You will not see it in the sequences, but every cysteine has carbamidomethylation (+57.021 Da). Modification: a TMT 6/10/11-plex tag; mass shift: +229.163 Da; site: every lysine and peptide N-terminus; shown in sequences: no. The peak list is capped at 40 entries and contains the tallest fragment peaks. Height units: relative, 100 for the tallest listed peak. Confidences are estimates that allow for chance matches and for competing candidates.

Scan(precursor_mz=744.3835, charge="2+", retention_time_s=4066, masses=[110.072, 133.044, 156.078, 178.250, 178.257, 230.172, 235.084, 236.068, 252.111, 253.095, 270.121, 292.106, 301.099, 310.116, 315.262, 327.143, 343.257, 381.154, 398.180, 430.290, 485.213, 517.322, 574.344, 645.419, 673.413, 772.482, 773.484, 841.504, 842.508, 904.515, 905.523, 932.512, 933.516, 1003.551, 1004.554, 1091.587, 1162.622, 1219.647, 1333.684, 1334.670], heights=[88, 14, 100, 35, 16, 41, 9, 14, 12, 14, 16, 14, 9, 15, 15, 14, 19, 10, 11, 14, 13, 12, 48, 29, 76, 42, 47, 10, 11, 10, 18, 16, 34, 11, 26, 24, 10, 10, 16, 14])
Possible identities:
  LSSGVVCASAGNH, secure
PTMs: only the fixed ones; Formula: C58[13C]4H103N18[15N]O21S; Matched intensity: 67%; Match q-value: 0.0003; From protein: L-threonine dehydratase (ilvA, B8FYH6); Peptide ends: one end was not made by the enzyme; Residues whose order the peaks leave open: none
Assignments: 110.072: immonium H | 133.044: immonium C(cam) | 156.078: y1 | 230.172: intact tag | 252.111: y2-H2O | 253.095: y2-NH3 | 270.121: y2 | 310.116: y3-NH3 | 315.262: a1 | 327.143: y3 | 343.257: b1 | 381.154: y4-NH3 | 398.180: y4 | 430.290: b2 | 485.213: y5 | 517.322: b3 | 574.344: b4 | 645.419: a5 | 673.413: b5 | 772.482: b6 | 904.515: a7 | 932.512: b7 | 1003.551: b8

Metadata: Biological source: Desulfitobacterium hafniense DCB-2. Conditions of this sample: strain: DCB-2; material: cells; extract: OFF-Gel peptide fraction; fraction: 10. Peptides were produced with trypsin as the protease. MS2 spectra: HCD, acquired on Orbitrap Fusion Lumos.